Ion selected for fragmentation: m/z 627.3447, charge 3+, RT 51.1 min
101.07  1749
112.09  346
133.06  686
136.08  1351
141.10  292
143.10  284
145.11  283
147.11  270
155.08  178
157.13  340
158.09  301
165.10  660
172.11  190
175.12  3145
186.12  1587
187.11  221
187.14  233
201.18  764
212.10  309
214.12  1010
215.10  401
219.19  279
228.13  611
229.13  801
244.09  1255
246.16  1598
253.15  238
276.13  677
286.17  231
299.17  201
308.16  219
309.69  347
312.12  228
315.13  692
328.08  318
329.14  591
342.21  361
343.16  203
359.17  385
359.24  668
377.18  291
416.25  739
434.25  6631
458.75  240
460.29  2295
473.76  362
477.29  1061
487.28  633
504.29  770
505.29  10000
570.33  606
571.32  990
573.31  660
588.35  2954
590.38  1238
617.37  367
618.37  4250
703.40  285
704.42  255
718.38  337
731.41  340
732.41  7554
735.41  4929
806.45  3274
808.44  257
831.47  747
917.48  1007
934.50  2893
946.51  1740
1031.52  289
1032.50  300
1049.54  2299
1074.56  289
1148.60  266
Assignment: (itraq8)-EAINVDQAFQTIAR
Confidence in the match: 0.99
Theoretical neutral mass: 1879.0106 Da | Precursor mass error: +0.9 ppm | Bond coverage: 13 of 13 | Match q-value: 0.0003 | Protein match: Zgc:91909 protein (A0A0D5MCW9) | Protein's organism: Ctenopharyngodon idella | Observed mass: 1879.012 Da
Fragment annotation: 101.07 -> imm. Q, 112.09 -> imm. R-NH3, 158.09 -> y(1)-NH3, 175.12 -> y(1), 186.12 -> internal NV-CO, 187.11 -> internal VD-CO, 214.12 -> internal NV, 215.10 -> internal VD, 228.13 -> internal IN, 229.13 -> y(2)-NH3, 244.09 -> internal DQ, 246.16 -> y(2), 276.13 -> internal FQ, 299.17 -> internal AIN, 315.13 -> internal DQA, 329.14 -> internal NVD, 342.21 -> y(3)-NH3, 343.16 -> internal VDQ, 359.17 -> internal FQT-H2O, 359.24 -> y(3), 377.18 -> internal FQT, 434.25 -> b(1), 458.75 -> y(8)-H2O++, 460.29 -> y(4), 477.29 -> a(2), 487.28 -> b(2)-H2O, 505.29 -> b(2), 570.33 -> y(5)-H2O, 571.32 -> y(5)-NH3, 588.35 -> y(5), 590.38 -> a(3), 618.37 -> b(3), 704.42 -> a(4), 718.38 -> y(6)-NH3, 732.41 -> b(4), 735.41 -> y(6), 806.45 -> y(7), 831.47 -> b(5), 917.48 -> y(8)-NH3, 934.50 -> y(8), 946.51 -> b(6), 1031.52 -> y(9)-H2O, 1032.50 -> y(9)-NH3, 1049.54 -> y(9), 1074.56 -> b(7), 1148.60 -> y(10)

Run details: Enzyme: trypsin. Instrument used: Q Exactive.